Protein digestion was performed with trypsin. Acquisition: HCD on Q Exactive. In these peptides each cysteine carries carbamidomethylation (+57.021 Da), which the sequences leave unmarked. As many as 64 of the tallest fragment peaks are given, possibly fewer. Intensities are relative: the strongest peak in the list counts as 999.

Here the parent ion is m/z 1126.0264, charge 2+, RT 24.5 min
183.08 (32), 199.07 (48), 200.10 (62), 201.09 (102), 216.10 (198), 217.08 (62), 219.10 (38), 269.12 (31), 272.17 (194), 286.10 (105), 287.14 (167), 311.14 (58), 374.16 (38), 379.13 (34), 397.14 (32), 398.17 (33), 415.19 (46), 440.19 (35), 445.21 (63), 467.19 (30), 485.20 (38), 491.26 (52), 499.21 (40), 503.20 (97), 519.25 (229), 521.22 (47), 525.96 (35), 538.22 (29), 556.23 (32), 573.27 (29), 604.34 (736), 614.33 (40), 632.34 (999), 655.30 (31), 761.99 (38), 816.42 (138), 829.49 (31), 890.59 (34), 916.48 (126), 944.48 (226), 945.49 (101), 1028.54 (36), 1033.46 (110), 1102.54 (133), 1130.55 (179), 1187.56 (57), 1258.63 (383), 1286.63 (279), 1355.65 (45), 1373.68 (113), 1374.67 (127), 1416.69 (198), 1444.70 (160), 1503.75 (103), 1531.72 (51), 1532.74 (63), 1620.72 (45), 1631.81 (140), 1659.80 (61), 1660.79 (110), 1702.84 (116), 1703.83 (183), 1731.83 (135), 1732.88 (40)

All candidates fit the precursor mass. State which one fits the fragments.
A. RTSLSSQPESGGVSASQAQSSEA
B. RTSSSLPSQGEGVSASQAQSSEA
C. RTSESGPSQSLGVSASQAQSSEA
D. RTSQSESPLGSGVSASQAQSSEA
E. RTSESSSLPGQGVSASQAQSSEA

Which one? B, RTSSSLPSQGEGVSASQAQSSEA.

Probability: 99%
Fragment matches: 632.34: b6, 604.34: a6, 1286.63: b13, 519.25: b5, 944.48: b9, 1130.55: b11, 287.14: internal-ASQ, 1444.70: b15, 816.42: b8, 1102.54: a11, 916.48: a9, 1373.68: b14, 1660.79: b17 13C, 1503.75: a16, 201.09: y2-H2O, 503.20: y5-H2O, 1532.74: b16 13C, 1659.80: b17, 1187.56: b12, 491.26: a5, 1531.72: b16, 521.22: y5, 415.19: b4-NH3, 1355.65: b14-H2O, 499.21: internal-PSQGE, 614.33: b6-H2O, 219.10: y2, 374.16: internal-SASQ, 556.23: internal-PSQGEG, 269.12: internal-ASQ-H2O